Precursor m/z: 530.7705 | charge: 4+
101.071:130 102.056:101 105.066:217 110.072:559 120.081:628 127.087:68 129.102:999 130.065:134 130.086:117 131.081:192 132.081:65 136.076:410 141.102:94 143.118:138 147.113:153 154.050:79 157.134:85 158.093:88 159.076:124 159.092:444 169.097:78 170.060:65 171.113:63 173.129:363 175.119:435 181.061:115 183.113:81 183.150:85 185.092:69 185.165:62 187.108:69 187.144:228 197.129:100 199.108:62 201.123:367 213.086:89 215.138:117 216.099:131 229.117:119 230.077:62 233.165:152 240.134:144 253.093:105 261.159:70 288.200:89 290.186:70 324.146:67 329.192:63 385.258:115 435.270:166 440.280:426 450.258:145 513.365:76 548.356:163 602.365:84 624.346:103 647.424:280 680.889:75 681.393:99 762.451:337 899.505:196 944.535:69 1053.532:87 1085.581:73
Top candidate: SQEKYNDGLWHDVIFIR
Chance of being right: 0.99
Modifications: none | Calculated mass: 2119.0487 Da | Taxon: Homo sapiens | Precursor neutral mass: 2119.053 Da
Fragment ions:
y1: 175.12
y2: 288.20
y3: 435.27
y4: 548.36
y5: 647.42
y6: 762.45
y7: 899.51
y7^2: 450.26
y8: 1085.58
b2: 216.10
y1-17: 158.09
Q immonium: 101.07
E immonium: 102.06
H immonium: 110.07
F immonium: 120.08
Y immonium: 136.08
W immonium: 159.09

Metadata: The material is from Homo sapiens. Sample conditions: strain: HUVEC (primary human umbilical vein endothelial cells); material: endothelial cells; treatment: interleukin 1-beta; extract: cytoplasmic fraction; method: Q Exactive, data-dependent acquisition, label-free. enzyme=trypsin. MS2 fragmentation method: HCD.